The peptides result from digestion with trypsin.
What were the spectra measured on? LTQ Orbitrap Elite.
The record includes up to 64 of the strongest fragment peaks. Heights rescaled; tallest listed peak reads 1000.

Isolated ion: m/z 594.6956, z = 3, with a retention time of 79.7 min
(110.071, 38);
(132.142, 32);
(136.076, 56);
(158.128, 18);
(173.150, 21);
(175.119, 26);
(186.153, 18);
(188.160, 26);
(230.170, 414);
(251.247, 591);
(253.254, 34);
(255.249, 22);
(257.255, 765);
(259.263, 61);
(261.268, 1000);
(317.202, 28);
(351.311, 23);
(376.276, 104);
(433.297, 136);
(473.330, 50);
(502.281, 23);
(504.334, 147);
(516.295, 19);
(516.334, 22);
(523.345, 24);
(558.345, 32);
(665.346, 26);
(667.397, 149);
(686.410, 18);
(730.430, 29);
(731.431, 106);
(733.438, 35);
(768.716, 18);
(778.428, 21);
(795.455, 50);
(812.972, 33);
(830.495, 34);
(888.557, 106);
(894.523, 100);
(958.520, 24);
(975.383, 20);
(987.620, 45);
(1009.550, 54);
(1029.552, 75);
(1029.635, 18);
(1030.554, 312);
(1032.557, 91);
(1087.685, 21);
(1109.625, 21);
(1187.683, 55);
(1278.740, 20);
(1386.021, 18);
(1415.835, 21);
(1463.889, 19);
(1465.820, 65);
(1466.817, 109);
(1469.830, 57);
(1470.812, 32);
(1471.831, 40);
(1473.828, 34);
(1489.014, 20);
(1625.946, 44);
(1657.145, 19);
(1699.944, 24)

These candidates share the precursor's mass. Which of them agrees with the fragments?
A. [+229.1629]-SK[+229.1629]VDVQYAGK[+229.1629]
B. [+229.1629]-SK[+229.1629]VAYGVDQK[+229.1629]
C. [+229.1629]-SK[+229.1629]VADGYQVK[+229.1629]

Which one? A, [+229.1629]-SK[+229.1629]VDVQYAGK[+229.1629].

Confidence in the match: 0.99
Annotated peaks: 136.076 [immonium Y], 230.170 [whole tag], 317.202 [b1], 376.276 [y1], 433.297 [y2], 504.334 [y3], 558.345 [b6(2+)], 667.397 [y4], 733.438 [y9(2+)], 778.428 [y5-17], 795.455 [y5], 888.557 [b4], 894.523 [y6], 987.620 [b5], 1009.550 [y7], 1278.740 [b7]